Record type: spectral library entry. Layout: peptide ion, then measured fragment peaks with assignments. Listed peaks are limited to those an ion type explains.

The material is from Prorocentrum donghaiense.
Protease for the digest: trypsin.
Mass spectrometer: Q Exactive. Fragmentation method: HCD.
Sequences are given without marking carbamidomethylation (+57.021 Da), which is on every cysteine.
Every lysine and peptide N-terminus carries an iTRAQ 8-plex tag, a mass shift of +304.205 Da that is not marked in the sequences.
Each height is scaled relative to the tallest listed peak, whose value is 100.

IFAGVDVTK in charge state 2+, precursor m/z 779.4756
305.209	48	intact tag
390.298	25	a1
418.293	100	b1
451.315	57	y1
552.364	22	y2
565.362	30	b2
636.396	18	b3
651.428	16	y3
693.417	18	b4
792.484	13	b5
1140.645	17	y8
Estimated confidence: very high

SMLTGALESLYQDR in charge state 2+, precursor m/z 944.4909
101.071	5	imm(Q)
136.076	15	imm(Y)
158.092	6	y1-NH3
175.119	100	y1
392.242	57	b1
418.205	7	y3
495.288	12	a2
505.272	14	b2-H2O
523.281	31	b2
581.267	7	y4
608.368	14	a3
636.366	20	b3
719.404	6	b4-H2O
737.412	11	b4
781.384	29	y6
865.473	20	b6
935.491	6	p-H2O²⁺
1023.504	5	y8
1094.539	6	y9
1151.573	28	y10
1252.616	31	y11
1365.696	21	y12
1496.737	26	y13
Estimated confidence: very high

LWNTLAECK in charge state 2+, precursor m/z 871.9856
159.091	15	imm(W)
305.209	34	intact tag
390.299	16	a1
418.293	100	b1
451.314	47	y1
604.370	20	b2
611.339	19	y2
718.413	17	b3
819.459	14	b4
932.544	15	b5
1003.581	15	b6
1325.672	18	y8
Estimated confidence: very high

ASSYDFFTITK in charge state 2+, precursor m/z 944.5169
136.076	25	imm(Y)
376.244	99	b1
451.315	100	y1
550.311	13	b3
552.359	41	y2
828.401	59	b5
975.465	30	b6
1122.534	13	b7
1205.581	24	b8-H2O
Estimated confidence: very high